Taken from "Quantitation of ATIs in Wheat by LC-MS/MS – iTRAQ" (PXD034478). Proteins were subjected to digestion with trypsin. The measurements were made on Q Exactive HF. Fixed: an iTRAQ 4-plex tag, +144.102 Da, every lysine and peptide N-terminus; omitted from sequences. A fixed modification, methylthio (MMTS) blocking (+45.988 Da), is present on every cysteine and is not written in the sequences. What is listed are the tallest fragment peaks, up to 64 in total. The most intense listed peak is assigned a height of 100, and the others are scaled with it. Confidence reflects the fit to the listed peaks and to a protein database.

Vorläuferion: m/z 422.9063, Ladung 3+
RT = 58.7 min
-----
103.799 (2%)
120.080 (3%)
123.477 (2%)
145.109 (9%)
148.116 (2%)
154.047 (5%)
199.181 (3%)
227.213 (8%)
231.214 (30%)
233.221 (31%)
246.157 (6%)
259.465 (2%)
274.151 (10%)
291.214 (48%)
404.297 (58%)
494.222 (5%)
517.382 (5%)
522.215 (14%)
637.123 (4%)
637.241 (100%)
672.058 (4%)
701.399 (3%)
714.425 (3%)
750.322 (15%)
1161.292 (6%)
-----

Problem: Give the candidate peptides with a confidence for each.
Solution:
1) ECVDLLLK (prob. 0.99)

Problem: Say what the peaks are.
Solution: 291.214 is y1, 404.297 is y2, 517.382 is y3, 274.151 is b1, 522.215 is b3, 637.241 is b4, 750.322 is b5, 246.157 is a1, 494.222 is a3, 145.109 is tag ion

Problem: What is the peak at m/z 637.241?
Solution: The peak at m/z 637.241 is the ion b4, which here means the first 4 residues (ECVD), charge 1+.

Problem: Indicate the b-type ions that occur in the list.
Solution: b1, b3, b4 and b5.

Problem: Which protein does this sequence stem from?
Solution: STI1/HOP DP domain-containing protein (TRITD_5Av1G171970, A0A9R0WR35, Triticum turgidum), residues 312 to 319 (other genes whose proteins hold it: 8).